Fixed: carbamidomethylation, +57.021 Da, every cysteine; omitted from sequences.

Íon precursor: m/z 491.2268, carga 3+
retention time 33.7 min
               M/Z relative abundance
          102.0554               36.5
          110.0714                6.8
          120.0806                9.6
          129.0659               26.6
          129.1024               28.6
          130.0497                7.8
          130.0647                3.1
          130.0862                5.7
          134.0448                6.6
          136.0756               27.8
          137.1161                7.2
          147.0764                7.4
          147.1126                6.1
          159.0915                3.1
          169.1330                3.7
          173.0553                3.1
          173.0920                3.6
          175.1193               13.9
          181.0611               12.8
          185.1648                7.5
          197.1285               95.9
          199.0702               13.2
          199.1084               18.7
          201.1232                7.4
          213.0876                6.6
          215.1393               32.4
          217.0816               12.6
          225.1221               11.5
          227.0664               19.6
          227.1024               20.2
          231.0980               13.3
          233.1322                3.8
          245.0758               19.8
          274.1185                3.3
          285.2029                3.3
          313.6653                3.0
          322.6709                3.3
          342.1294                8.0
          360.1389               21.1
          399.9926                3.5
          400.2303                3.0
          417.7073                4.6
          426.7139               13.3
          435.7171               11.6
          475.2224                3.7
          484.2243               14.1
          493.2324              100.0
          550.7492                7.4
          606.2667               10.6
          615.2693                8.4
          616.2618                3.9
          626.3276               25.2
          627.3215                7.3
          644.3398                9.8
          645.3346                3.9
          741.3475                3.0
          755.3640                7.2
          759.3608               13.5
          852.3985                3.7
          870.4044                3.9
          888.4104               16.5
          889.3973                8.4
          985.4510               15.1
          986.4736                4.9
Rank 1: EIEDPEDRKPED
ID confidence: confident
Next best: n/a
Modifications: none | Theoretical neutral mass: 1470.6474 Da | Precursor mass error: +7.6 ppm | Intensity explained: 50% | Cleavages seen: 8 of 11 | Protein: Calnexin (CANX, P27824) | Protein positions: 275-286 | Organism: Homo sapiens
Matched peaks: 102.0554 -> a1 | 134.0448 -> y1 | 199.1084 -> internal PE-28 | 213.0876 -> internal DP | 215.1393 -> a2 | 225.1221 -> b2-18 | 227.1024 -> internal PE | 245.0758 -> y2-18 | 285.2029 -> internal RK | 313.6653 -> y5-18^2 | 322.6709 -> y5^2 | 342.1294 -> y3-18 | 360.1389 -> y3 | 400.2303 -> internal DRK | 484.2243 -> y8-18^2 | 493.2324 -> y8^2 | 550.7492 -> y9^2 | 606.2667 -> y10-18^2 | 615.2693 -> y10^2 | 626.3276 -> y5-18 | 627.3215 -> y5-17 | 644.3398 -> y5 | 741.3475 -> y6-18 | 759.3608 -> y6 | 870.4044 -> y7-18 | 888.4104 -> y7 | 985.4510 -> y8

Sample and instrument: The origin of the sample is Homo sapiens. The sample: material: breast tumour tissue (FFPE) spiked with super-SILAC mix. For these spectra the fragmentation method was HCD.